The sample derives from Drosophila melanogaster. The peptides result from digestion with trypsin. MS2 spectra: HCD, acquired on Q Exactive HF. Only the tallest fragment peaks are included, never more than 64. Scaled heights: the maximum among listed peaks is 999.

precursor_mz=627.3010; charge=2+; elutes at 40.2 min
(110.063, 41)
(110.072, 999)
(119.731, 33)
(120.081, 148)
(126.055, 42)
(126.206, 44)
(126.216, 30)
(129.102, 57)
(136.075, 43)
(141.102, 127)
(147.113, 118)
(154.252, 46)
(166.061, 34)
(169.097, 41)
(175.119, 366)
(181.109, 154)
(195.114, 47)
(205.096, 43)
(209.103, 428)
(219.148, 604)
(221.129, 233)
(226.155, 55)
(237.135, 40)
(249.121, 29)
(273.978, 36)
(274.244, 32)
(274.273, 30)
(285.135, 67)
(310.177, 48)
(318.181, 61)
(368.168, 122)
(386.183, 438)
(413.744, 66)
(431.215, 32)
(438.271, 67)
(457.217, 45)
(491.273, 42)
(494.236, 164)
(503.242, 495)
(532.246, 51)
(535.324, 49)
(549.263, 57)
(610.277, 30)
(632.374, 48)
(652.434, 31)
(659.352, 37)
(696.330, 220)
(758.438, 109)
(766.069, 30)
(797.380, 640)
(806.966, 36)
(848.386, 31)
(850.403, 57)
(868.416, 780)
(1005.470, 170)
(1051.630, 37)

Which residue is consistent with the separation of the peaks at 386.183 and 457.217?
The interval measures 71.034 and matches alanine (A), residue mass 71.037.

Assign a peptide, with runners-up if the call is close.
TFHATFSTADR
Reliability: 99%

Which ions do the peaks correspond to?
immonium H 110.07
immonium F 120.08
y1 175.12
internal HA-CO 181.11
internal HA 209.10
a2 221.13
b2 249.12
internal FH 285.14
b3-H2O 368.17
b3 386.18
b4 457.22
y9-H2O²⁺ 494.24
y9²⁺ 503.24
y5 549.26
y6 696.33
y7 797.38
y8-H2O 850.40
y8 868.42
y9 1005.47